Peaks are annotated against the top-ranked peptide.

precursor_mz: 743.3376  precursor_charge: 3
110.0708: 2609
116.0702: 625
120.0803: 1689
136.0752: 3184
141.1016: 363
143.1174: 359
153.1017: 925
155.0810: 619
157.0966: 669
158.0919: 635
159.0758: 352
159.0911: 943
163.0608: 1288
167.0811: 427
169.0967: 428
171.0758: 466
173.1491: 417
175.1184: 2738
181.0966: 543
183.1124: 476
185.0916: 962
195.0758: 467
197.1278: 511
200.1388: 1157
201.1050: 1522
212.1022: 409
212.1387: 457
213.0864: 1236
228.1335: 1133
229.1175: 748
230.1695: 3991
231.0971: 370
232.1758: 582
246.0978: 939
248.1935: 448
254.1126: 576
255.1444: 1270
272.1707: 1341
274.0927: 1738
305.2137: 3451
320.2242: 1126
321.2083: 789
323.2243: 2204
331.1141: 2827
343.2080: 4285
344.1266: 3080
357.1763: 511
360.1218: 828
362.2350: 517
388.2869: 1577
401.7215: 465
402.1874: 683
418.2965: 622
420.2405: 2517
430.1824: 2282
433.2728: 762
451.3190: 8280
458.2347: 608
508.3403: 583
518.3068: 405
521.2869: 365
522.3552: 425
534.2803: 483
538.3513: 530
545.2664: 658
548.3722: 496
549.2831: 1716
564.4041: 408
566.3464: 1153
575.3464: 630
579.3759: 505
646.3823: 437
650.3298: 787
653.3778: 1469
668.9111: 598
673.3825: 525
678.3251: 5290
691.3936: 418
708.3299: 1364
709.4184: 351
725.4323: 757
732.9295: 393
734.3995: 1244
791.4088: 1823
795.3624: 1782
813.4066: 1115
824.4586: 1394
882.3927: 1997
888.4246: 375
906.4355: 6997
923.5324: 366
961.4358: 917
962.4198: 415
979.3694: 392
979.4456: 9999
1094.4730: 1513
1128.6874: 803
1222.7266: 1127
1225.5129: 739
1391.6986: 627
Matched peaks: 979.4456 = y9, 906.4355 = b5, 678.3251 = b3, 343.2080 = y3, 305.2137 = whole tag, 136.0752 = imm. Y, 344.1266 = int. DPM, 175.1184 = y1, 420.2405 = b1, 882.3927 = y8, 791.4088 = b4, 795.3624 = y7, 549.2831 = b2, 1094.4730 = y10, 708.3299 = y6, 272.1707 = y2, 255.1444 = y2-NH3, 213.0864 = int. DP, 185.0916 = int. PS, 961.4358 = y9-H2O, 650.3298 = a3, 229.1175 = int. LD, 1225.5129 = y11, 157.0966 = int. PS-CO, 545.2664 = y5, 158.0919 = y1-NH3, 458.2347 = y4, 169.0967 = int. AP, 167.0811 = int. PS-H2O, 962.4198 = y9-NH3, 888.4246 = b5-H2O, 521.2869 = a2, 141.1016 = int. AP-CO
Sequence: (+304.21)-DEELDPMDPSSYSDAPR 99%
Modified residues: a TMTpro tag on the N-terminus
Matched intensity: 49%
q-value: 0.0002
From protein: Polyglutamine-binding protein 1 (Pqbp1, Q91VJ5)
Position in protein: 196-212
Species: Mus musculus
Measured neutral mass: 2226.991 Da

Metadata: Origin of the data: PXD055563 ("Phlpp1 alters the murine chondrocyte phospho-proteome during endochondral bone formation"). Source organism: Mus musculus. Proteolytic enzyme: trypsin. The instrument in this experiment was Orbitrap Fusion Lumos.